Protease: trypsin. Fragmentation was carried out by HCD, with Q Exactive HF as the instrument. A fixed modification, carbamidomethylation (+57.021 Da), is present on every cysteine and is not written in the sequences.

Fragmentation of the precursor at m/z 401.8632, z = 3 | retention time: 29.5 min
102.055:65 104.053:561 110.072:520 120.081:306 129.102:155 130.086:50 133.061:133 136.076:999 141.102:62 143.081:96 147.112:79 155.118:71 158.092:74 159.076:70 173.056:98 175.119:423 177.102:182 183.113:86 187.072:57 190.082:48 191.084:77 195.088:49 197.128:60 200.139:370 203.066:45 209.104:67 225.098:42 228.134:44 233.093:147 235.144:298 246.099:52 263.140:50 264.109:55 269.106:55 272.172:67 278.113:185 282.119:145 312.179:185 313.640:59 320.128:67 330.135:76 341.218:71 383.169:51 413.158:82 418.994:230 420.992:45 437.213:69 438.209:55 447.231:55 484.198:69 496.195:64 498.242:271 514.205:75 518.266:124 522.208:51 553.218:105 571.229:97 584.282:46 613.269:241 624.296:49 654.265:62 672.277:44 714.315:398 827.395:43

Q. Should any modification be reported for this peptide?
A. Yes, it is modified: deamidation on N6.

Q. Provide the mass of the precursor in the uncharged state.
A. 1202.568 Da, obtained as 3 × (m/z − 1.00728).

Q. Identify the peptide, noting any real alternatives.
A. VYNITN[+0.9840]GEHR - near certain

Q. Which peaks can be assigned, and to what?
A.
  102.055 imm E
  110.072 imm H
  136.076 imm Y
  158.092 y_1-NH3
  159.076 internal GE-CO
  173.056 internal N[+0.9840]G
  175.119 y_1
  187.072 internal GE
  200.139 internal NI-CO
  228.134 internal NI
  235.144 a_2
  263.140 b_2
  278.113 internal YN
  312.179 y_2
  498.242 y_4
  613.269 y_5
  714.315 y_6
  827.395 y_7

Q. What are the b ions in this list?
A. b2.